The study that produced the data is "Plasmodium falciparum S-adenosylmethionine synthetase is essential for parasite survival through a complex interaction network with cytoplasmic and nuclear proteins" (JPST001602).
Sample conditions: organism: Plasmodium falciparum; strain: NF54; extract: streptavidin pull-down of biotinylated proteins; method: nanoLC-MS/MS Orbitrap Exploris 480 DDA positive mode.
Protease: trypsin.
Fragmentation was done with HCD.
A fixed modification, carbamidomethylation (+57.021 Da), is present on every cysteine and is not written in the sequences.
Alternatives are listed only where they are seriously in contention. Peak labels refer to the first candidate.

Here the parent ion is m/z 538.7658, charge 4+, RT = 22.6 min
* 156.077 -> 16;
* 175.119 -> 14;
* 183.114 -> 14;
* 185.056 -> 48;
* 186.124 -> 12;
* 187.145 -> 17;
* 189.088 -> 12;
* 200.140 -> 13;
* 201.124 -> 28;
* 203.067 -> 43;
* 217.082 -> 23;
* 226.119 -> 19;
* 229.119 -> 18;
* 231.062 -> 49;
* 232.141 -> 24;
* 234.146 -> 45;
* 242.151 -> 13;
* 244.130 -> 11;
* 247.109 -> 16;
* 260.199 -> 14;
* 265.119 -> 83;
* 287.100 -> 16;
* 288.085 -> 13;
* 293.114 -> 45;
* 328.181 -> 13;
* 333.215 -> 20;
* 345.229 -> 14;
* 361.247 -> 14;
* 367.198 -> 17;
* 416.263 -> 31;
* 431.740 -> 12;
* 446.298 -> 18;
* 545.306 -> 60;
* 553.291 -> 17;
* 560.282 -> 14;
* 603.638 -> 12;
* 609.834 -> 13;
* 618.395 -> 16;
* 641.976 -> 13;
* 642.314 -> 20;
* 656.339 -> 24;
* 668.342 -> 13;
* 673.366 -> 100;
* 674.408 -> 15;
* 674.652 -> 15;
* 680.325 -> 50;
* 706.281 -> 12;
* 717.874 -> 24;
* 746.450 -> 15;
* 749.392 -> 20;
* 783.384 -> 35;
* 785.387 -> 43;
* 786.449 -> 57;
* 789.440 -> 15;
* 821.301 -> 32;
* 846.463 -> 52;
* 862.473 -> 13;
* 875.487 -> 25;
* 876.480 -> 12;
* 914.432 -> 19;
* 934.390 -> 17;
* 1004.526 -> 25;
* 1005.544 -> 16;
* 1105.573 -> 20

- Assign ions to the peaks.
  680.325 → y17+++
783.384 → y13++
201.124 → a2
1004.526 → y8
875.487 → y7
717.874 → y12++
1105.573 → y9
642.314 → y16+++ iso1
229.119 → b2
553.291 → y9++
934.390 → b8
746.450 → y6
260.199 → y2
361.247 → y3
641.976 → y16+++
609.834 → y10++
603.638 → y15+++

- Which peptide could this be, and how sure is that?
  IDDDKMTDLTEEQKETLK
Confidence in the match: 0.99

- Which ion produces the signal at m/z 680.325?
  At m/z 680.325: y17+++, corresponding to the last 17 residues (DDDKMTDLTEEQKETLK), charge 3+.